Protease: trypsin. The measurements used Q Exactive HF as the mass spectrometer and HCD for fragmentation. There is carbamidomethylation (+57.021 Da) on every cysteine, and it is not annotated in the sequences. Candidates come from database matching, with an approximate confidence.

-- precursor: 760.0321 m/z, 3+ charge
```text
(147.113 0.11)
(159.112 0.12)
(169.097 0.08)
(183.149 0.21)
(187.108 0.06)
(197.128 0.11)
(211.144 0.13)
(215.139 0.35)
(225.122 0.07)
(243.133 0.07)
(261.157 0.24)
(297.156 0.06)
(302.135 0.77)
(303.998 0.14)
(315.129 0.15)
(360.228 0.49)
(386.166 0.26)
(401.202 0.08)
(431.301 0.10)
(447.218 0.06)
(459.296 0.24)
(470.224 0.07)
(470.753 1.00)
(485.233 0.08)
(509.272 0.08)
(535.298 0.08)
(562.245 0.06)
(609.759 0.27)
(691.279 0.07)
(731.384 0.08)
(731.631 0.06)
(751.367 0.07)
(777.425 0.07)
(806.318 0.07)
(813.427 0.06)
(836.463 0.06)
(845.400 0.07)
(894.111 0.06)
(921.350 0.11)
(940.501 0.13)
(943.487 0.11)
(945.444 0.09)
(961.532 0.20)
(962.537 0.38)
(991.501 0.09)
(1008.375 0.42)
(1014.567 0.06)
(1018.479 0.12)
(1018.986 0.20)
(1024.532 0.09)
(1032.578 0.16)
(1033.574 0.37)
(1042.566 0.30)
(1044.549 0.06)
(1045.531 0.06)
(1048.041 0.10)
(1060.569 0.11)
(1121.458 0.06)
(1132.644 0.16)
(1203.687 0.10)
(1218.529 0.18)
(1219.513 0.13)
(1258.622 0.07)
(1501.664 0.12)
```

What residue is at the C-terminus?
K, lysine.

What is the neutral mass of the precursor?
The m/z less the proton mass (1.00728), all multiplied by 3, is 2277.074 Da.

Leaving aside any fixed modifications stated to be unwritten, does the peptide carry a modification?
No modifications to list.

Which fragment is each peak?
ion	m/z
y9	1008.375
a2	215.139
b10-H2O	1042.566
y11²⁺	609.759
y2	261.157
y19²⁺+i	1018.986
y11	1218.529
a10	1032.578
y19²⁺	1018.479
y14	1501.664
b10	1060.569
y1	147.113
b9-H2O	943.487
y8	921.350
b5-H2O	509.272
b7	777.425
b2-H2O	225.122
y6	691.279
b2	243.133
y7	806.318
y4	447.218
y5	562.245
y10	1121.458

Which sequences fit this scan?
EIGNLLHPSVPISDDEDADNK [99%]